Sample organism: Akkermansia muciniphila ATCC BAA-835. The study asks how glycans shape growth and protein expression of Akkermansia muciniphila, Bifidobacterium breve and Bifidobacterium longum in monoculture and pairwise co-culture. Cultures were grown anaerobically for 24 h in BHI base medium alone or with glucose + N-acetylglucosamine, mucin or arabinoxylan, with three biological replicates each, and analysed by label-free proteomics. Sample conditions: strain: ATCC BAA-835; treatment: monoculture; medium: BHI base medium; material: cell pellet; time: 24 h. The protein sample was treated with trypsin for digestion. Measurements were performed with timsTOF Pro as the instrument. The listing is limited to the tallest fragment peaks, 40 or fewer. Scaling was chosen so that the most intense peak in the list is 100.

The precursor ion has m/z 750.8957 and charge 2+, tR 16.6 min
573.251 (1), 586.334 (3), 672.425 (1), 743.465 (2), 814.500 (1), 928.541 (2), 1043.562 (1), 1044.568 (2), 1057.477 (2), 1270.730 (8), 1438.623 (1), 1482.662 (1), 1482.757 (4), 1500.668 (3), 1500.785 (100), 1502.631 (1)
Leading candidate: DDVKDNAAVEIAIK
Match probability: 0.99
Molecular formula: C64H109N17O24
Intensity explained: 92%
Backbone bonds with an ion: 8 of 13
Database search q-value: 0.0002
Source protein: Uncharacterized protein (Amuc_1213, B2URF3)
Residues: 46-59
Annotated peaks:
573.251 1 b5
586.334 3 y11(2+)
672.425 1 y6
743.465 2 y7
814.500 1 y8
928.541 2 y9
1043.562 1 y10
1044.568 2 y10 M+1
1057.477 2 b10
1270.730 8 y12
1438.623 1 unassigned
1482.662 1 unassigned
1482.757 4 unassigned
1500.668 3 unassigned
1500.785 100 precursor
1502.631 1 unassigned